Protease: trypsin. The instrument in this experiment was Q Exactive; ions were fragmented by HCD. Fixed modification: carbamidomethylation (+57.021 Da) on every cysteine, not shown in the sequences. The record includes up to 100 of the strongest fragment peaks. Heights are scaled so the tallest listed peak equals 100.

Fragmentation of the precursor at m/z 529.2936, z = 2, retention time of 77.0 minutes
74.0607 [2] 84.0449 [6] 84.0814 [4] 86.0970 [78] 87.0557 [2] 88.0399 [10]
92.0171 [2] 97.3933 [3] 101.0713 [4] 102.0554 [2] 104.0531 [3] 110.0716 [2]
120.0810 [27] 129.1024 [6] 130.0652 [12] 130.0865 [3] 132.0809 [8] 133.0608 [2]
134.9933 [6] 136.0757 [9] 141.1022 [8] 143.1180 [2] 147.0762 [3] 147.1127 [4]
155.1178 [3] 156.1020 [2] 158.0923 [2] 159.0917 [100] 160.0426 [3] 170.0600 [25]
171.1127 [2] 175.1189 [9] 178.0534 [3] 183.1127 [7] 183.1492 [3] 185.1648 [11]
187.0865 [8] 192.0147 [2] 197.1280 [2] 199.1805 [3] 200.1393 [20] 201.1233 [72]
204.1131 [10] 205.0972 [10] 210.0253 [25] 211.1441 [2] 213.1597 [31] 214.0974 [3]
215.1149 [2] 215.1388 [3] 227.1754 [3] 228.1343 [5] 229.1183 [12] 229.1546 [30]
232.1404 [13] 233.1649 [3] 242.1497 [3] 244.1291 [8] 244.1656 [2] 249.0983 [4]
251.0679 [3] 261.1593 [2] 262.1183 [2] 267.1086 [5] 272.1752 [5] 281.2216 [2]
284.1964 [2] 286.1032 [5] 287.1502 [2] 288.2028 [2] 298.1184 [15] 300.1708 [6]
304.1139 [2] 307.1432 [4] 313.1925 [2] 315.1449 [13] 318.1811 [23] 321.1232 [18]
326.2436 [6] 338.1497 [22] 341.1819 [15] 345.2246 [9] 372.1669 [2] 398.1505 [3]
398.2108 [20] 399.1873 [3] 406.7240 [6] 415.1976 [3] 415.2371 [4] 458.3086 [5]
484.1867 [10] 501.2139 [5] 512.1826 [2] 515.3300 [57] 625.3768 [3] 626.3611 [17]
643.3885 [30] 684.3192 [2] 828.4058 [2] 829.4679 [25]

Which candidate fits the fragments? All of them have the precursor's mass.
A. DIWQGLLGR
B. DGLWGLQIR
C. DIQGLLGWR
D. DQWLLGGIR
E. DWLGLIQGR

A - DIWQGLLGR. Matched fragment ions of the b and y series: 10 for A, 2 for B, 4 for C, 4 for D and 4 for E.

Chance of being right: 99%
Peak annotations: 84.0449 Imm-Q-17 | 86.0970 Imm-L/I | 88.0399 a1 | 101.0713 Imm-Q | 143.1180 int(GL-28) | 158.0923 y1-17 | 159.0917 Imm-W | 171.1127 int(GL) | 175.1189 y1 | 199.1805 int(LL-28) | 201.1233 a2 | 215.1149 y2-17 | 227.1754 int(LL) | 229.1183 b2 | 232.1404 y2 | 272.1752 int(IW-28) | 284.1964 int(GLL) | 287.1502 int(WQ-28) | 300.1708 int(IW) | 315.1449 int(WQ) | 345.2246 y3 | 372.1669 int(WQG) | 406.7240 y7-17^2 | 415.1976 b3 | 415.2371 y7^2 | 458.3086 y4 | 515.3300 y5 | 626.3611 y6-17 | 643.3885 y6 | 829.4679 y7